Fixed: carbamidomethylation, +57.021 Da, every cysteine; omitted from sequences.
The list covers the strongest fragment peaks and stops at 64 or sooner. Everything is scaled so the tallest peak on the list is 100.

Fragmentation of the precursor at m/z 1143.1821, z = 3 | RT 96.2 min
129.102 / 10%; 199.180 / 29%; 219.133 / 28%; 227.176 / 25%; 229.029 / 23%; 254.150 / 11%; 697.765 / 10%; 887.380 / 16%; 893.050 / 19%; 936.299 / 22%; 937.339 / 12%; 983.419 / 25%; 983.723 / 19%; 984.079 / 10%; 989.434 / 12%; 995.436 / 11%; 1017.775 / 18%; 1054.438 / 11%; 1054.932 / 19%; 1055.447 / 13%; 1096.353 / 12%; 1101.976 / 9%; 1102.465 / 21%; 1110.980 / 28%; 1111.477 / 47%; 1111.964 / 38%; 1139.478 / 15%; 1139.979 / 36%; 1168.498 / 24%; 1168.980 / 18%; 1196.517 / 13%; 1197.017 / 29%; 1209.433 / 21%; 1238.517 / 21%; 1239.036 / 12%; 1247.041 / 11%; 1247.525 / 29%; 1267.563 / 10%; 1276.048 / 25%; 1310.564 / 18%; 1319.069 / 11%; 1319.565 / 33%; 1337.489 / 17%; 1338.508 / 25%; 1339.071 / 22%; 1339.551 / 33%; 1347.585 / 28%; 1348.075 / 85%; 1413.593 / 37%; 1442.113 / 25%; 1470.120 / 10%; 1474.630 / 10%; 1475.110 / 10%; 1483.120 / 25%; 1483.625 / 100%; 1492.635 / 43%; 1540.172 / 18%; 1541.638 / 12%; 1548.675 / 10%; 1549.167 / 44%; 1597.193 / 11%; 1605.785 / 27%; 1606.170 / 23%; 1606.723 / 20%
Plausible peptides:
1. KECENCDCLQGFQLTHSLGGGTGSGMGTLLIS: good, 90%
Mods: only the fixed ones | Chemical formula: C140H227N41O51S4 | Monoisotopic mass: 3426.5312 Da | Precursor error: -2.0 ppm | Explained intensity: 42% | Bonds covered: 13 of 31 | Source protein: Tubulin beta-3 chain (TUBB3, Q13509) | Location: 122-153 | Organism: Homo sapiens | Observed mass: 3426.524 Da | Residues the ladder does not order: K1-C8, F12-S17, G23-S24, M26-L29, I31-S32
Explained peaks: b28-NH3++ at 1483.625; b18++ M+1 at 1111.477; b19++ M+1 at 1139.979; b24++ M+1 at 1319.565; b21++ M+1 at 1197.017; y2 at 219.133; b25++ at 1347.585; b18++ at 1110.980; b28-H2O++ at 1483.120; b25-NH3++ at 1339.071; b9 at 1209.433; b18-NH3++ at 1102.465; b22-NH3++ at 1238.517; b17++ M+1 at 1054.932; b29-NH3++ at 1540.172; b24-NH3++ at 1310.564; b10 at 1337.489; b19++ at 1139.478; b21++ at 1196.517; b8 at 1096.353; b22++ at 1247.041; b24++ at 1319.069; b17++ at 1054.438; b29++ at 1548.675; b11++ at 697.765; b18-H2O++ at 1101.976

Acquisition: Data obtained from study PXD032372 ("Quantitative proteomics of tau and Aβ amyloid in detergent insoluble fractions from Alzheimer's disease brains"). The sample was obtained from Homo sapiens. Sample conditions: material: frontal cortex; clinical group: Alzheimer's disease. Protease used: Lys-N. Mass spectrometer Orbitrap Eclipse, fragmentation HCD.